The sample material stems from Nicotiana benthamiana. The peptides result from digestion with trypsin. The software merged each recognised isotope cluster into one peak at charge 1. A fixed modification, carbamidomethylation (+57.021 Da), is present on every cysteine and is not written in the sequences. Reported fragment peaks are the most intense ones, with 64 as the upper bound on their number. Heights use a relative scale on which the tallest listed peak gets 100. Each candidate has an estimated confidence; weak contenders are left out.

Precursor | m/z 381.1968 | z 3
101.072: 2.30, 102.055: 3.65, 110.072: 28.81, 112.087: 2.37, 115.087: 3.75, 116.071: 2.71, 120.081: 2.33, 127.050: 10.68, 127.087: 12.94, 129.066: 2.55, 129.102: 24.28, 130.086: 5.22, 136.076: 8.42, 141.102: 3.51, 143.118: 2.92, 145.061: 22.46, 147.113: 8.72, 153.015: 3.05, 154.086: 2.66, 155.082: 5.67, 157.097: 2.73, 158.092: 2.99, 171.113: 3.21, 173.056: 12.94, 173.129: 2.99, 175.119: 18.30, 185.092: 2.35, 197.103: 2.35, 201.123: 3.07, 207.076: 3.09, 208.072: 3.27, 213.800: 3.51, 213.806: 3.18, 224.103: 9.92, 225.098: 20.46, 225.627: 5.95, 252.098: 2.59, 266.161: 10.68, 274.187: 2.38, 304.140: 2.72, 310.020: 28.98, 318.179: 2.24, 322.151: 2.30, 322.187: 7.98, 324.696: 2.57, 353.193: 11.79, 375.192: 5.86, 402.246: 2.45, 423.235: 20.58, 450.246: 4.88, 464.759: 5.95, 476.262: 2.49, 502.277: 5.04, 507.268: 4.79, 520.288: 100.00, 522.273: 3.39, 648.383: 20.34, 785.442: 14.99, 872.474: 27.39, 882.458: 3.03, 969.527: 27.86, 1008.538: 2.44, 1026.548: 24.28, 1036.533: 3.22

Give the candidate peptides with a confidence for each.
DGPSHKPTFR (99%)

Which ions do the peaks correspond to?
110.072 imm. H, 112.087 imm. R-NH3, 120.081 imm. F, 127.087 internal GP-CO, 145.061 a2, 155.082 internal GP, 157.097 internal PS-CO, 158.092 y1-NH3, 173.056 b2, 175.119 y1, 185.092 internal PS, 197.103 internal SH-CO, 225.098 internal SH, 252.098 b3-H2O, 266.161 internal HK, 304.140 internal PSH-H2O, 322.151 internal PSH, 322.187 y2, 324.696 y5++, 353.193 internal SHK, 375.192 prec-H2O+++, 423.235 y3, 450.246 internal PSHK, 476.262 y8-H2O++, 502.277 y4-H2O, 520.288 y4, 648.383 y5, 785.442 y6, 872.474 y7, 969.527 y8, 1008.538 y9-H2O, 1026.548 y9

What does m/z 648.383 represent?
The m/z 648.383 peak is y5, meaning the last 5 residues (KPTFR), charge 1+.

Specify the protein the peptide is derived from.
Double-stranded RNA-binding protein 1-like (LOC104228616, A0A1U7WLF2, Nicotiana sylvestris), residues 39 to 48; the same sequence is also encoded elsewhere (other genes: 2).

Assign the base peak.
What appears at m/z 520.288 is y4, namely the last 4 residues (PTFR), charge 1+.